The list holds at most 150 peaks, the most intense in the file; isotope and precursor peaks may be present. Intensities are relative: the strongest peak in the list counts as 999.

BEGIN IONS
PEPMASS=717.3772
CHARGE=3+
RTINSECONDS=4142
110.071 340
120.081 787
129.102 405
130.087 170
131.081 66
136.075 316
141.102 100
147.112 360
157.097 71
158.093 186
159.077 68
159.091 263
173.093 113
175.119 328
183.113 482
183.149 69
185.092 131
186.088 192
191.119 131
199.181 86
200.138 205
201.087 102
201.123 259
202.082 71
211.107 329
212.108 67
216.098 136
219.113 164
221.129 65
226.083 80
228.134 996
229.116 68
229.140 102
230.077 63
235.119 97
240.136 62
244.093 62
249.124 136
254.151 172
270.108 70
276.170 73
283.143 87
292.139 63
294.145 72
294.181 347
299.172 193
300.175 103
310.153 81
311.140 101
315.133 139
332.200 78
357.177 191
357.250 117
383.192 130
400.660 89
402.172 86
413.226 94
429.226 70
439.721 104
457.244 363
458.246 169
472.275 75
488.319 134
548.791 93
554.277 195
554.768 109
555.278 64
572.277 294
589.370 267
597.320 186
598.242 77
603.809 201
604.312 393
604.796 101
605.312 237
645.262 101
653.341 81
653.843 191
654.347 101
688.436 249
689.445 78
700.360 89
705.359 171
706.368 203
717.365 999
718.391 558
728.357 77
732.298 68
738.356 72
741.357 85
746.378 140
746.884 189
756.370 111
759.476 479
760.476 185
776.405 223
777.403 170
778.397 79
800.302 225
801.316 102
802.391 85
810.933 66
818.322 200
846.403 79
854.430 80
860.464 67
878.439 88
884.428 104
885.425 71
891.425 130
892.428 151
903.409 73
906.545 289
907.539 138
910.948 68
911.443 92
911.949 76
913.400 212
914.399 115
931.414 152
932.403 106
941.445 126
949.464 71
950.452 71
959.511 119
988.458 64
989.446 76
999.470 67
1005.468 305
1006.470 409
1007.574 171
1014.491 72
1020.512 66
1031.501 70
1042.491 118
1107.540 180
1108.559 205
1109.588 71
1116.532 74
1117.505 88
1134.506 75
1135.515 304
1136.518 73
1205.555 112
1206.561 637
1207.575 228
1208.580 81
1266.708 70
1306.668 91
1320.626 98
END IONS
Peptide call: ASRQEPSQGTTTFAVTSILR
Assignment confidence: confident, 99%
Modified residues: none
Calculated monoisotopic mass: 2149.1127 Da
Mass error: -1.4 ppm
From protein: Immunoglobulin heavy constant alpha 1 (IGHA1, P01876)
Residues: 280-299
Species: Homo sapiens
Observed mass: 2149.110 Da
Order not shown by the fragments: A1-S2, Q4-E5, P6-S7, S17-L19
Interpreted peaks: [(175.12, "y1"), (488.32, "y4"), (589.37, "y5"), (688.44, "y6"), (759.48, "y7"), (906.55, "y8"), (1007.57, "y9"), (1266.71, "y12"), (159.08, "b2"), (158.09, "b3(2+)"), (572.28, "b5"), (756.37, "b7"), (884.43, "b8"), (941.45, "b9"), (1042.49, "b10"), (554.28, "b5-H2O"), (738.36, "b7-H2O"), (131.08, "a2"), (120.08, "imm F"), (555.28, "b5-H2O 13C"), (689.45, "y6 13C"), (760.48, "y7 13C"), (885.43, "b8 13C")]

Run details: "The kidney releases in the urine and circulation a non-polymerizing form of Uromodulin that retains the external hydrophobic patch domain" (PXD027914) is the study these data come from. organism=Homo sapiens. Sample details: material: urine; method: Orbitrap Exploris 480, FAIMS 3 compensation voltages, 180 min gradient. Digestion: trypsin. Fragmentation: HCD.